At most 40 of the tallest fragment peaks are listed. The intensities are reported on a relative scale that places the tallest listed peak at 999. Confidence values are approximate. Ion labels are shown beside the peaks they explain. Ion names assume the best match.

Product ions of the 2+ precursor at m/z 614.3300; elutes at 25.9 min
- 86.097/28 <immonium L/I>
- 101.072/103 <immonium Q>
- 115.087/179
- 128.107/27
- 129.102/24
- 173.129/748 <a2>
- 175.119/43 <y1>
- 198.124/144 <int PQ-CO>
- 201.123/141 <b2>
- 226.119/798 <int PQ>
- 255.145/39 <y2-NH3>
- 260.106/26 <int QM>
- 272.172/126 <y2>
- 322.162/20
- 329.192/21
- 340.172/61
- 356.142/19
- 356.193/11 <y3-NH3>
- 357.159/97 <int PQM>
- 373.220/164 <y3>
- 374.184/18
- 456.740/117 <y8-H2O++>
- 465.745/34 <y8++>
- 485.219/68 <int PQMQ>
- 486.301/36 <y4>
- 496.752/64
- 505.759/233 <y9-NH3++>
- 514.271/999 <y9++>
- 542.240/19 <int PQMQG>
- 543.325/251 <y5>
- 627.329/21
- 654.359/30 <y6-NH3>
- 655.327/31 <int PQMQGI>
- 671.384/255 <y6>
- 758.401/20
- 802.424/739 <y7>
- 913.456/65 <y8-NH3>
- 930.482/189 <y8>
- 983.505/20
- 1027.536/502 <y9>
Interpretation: TVPQMQGITPR
P(correct): 99%
Not ruled out: nothing close
Modifications: none
Molecular formula: C52H90N16O16S
Calculated monoisotopic mass: 1226.6441 Da
Precursor mass error: +1.1 ppm
Share of listed intensity explained: 92%
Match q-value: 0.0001
Protein's organism: Myxococcus xanthus
Stretches of unproven order: T1-V2

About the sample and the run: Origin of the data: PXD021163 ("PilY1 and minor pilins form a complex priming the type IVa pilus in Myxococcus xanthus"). Organism of origin: Myxococcus xanthus DK 1622. Recorded for this sample: strain: DK1622 derivative. Digest: trypsin. Recorded on Q Exactive.